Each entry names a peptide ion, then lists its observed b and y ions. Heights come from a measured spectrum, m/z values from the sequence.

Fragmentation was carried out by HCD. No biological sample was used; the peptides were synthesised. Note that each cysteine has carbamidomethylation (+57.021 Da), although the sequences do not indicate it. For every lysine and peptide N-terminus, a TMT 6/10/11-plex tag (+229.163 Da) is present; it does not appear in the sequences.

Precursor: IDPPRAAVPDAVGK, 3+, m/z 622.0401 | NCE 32
BEGIN PEAKS
343.25  30 b1+
376.28  10 y1+
404.75  10 b5++
408.24  30 y6++
433.30  50 y2+
458.28  669 b2+
525.32  30 b8++
532.37  20 y3+
603.40  160 y4+
606.87  10 y10++
631.36  170 b10++
703.92  999 y12++
716.41  10 b12++
718.43  10 y5+
815.48  70 y6+
END PEAKS

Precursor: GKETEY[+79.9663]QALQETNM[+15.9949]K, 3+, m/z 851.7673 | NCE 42
BEGIN PEAKS
287.19  60 b1+
319.18  20 y3++
322.73  70 b2++
376.28  549 y1+
387.25  240 b3++
437.77  130 b4++
502.29  659 b5++
523.31  70 y2+
623.81  490 b6++
637.35  80 y3+
644.45  90 b2+
687.84  999 b7++
723.36  669 b8++
738.40  70 y4+
773.49  80 b3+
779.90  170 b9++
843.93  100 b10++
867.44  80 y5+
874.54  40 b4+
908.45  30 b11++
995.50  50 y6+
1003.58  120 b5+
1089.51  40 b14++
1246.61  60 b6+
1374.67  60 b7+
1445.71  40 b8+
END PEAKS

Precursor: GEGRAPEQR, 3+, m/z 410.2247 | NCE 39
BEGIN PEAKS
175.12  979 y1+
265.14  460 y4++
287.19  220 b1+
303.18  999 y2+
315.18  699 b4++
350.70  290 b5++
407.22  519 y7++
416.23  569 b2+
432.22  340 y3+
463.75  819 b7++
471.74  140 y8++
473.26  270 b3+
527.78  270 b8++
529.27  989 y4+
600.31  420 y5+
END PEAKS

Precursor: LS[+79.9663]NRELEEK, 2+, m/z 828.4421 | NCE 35
BEGIN PEAKS
343.25  420 b1+
376.28  999 y1+
505.32  679 y2+
510.25  40 b2+
516.80  90 y6++
573.82  480 y7++
634.36  210 y3+
747.45  370 y4+
876.49  290 y5+
1032.59  80 y6+
1146.63  120 y7+
END PEAKS

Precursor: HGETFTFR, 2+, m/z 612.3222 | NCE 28
BEGIN PEAKS
175.12  909 y1+
322.19  130 y2+
367.23  819 b1+
423.24  110 y3+
424.25  80 b2+
451.73  120 b6++
553.29  629 b3+
570.30  90 y4+
654.34  150 b4+
671.35  549 y5+
800.39  90 y6+
801.41  270 b5+
857.42  999 y7+
902.46  350 b6+
1049.53  340 b7+
END PEAKS

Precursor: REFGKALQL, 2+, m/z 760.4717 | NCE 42
BEGIN PEAKS
132.10  70 y1+
260.16  100 y2+
386.27  929 b1+
515.31  410 b2+
538.83  679 b5++
574.35  999 b6++
630.90  799 b7++
662.38  150 b3+
694.92  440 b8++
719.40  599 b4+
801.54  80 y5+
858.56  180 y6+
1005.63  190 y7+
1076.66  150 b5+
1134.67  210 y8+
1147.70  50 b6+
END PEAKS

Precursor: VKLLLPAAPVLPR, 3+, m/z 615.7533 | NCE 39
BEGIN PEAKS
175.12  40 y1+
272.17  80 y2+
291.19  40 y5++
326.71  10 y6++
329.24  50 b1+
343.75  150 b2++
385.26  30 y3+
400.29  470 b3++
410.76  60 y8++
456.84  999 b4++
484.32  20 y4+
513.38  619 b5++
561.90  20 b6++
581.38  200 y5+
597.42  150 b7++
632.94  200 b8++
652.41  80 y6+
686.50  20 b2+
723.45  70 y7+
731.00  30 b10++
759.01  30 y12++
799.58  40 b3+
820.50  450 y8+
912.66  50 b4+
933.59  70 y9+
1025.75  40 b5+
1046.67  30 y10+
1159.76  10 y11+
END PEAKS